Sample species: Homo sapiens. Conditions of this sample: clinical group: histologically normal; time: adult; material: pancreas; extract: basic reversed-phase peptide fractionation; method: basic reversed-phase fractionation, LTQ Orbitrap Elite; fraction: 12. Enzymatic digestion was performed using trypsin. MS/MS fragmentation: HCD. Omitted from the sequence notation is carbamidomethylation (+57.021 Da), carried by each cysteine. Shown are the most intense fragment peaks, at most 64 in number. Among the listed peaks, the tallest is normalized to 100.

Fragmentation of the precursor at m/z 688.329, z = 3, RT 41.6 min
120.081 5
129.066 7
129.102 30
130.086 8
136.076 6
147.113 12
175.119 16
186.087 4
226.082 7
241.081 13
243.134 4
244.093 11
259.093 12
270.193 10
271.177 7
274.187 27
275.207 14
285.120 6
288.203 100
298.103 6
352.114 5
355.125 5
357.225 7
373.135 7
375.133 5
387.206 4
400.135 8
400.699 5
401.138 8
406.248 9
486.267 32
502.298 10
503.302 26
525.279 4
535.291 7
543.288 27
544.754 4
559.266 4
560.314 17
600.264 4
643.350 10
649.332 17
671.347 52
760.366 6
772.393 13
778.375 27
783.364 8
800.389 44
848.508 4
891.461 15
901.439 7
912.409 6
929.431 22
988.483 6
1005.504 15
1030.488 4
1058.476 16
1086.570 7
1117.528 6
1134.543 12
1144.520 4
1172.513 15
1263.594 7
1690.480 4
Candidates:
1. RLSEGQEEENLENEMKK | near certain, 99%
Modifications: none
Calculated mass: 2061.9637 Da
Share of listed intensity explained: 66%
From protein: Rab GTPase-binding effector protein 1 (RABEP1, Q15276)
Protein's organism: Homo sapiens
Order not fixed by the main ion series: R1-L2
Interpreted peaks: 671.347 b6; 800.389 b7; 486.267 b4; 129.102 y1-18; 778.375 y6; 543.288 b5; 929.431 b8; 649.332 y5; 1058.476 b9; 1172.513 b10; 891.461 y7; 1005.504 y8; 275.207 y2; 241.081 internal-EE-18; 772.393 a7; 1134.543 y9; 147.113 y1; 259.093 internal-EE; 244.093 internal-EN; 270.193 b2; 643.350 a6; 406.248 y3; 783.364 b7-17; 130.086 y1-17; 357.225 b3; 373.135 internal-EEN; 535.291 y4; 1263.594 y10; 901.439 a8; 226.082 internal-EN-18; 1117.528 y9-17; 760.366 y6-18; 912.409 b8-17; 988.483 y8-17; 355.125 internal-EEN-18; 400.699 b7^2+; 375.133 internal-NEM; 186.087 internal-GQ; 243.134 internal-LE; 559.266 y9-17^2+; 525.279 b5-18; 1144.520 a10